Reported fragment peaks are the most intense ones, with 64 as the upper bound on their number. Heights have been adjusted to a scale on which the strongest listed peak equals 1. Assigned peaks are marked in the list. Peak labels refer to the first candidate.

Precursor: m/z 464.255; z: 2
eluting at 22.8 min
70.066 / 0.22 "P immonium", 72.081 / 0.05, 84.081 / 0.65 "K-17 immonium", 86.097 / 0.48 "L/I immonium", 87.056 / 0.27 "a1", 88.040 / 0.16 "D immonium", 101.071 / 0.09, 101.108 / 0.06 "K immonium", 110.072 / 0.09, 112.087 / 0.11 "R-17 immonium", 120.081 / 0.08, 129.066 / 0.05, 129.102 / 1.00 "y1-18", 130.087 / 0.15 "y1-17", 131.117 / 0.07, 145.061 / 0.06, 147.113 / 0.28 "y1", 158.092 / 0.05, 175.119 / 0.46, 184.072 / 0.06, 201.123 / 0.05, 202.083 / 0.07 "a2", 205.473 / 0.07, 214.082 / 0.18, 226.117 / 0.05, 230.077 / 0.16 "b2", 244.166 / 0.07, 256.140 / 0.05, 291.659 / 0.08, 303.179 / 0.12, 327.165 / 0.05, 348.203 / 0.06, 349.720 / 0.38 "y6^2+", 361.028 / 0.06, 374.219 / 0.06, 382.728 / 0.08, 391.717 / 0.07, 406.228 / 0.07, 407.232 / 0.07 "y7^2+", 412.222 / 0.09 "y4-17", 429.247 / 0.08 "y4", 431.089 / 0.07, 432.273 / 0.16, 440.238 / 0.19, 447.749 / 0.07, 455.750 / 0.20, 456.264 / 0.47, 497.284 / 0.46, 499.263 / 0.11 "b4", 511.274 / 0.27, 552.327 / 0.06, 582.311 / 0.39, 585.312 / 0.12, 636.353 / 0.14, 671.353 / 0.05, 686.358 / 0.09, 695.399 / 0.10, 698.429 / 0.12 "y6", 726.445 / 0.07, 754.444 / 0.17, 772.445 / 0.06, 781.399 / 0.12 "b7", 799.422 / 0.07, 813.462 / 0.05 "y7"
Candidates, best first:
#1 NDLRPANK, probability 90%
Chemical formula: C38H66N14O13; Calculated monoisotopic mass: 926.4934 Da; Matched intensity: 46%; Protein: Nuclear cap-binding protein subunit 3 (NCBP3, Q53F19); Protein positions: 244-251; Taxon: Homo sapiens

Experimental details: Source organism: Homo sapiens. Cleavage enzyme: trypsin. The mass spectrometer used was Q Exactive HF, with HCD as the fragmentation method.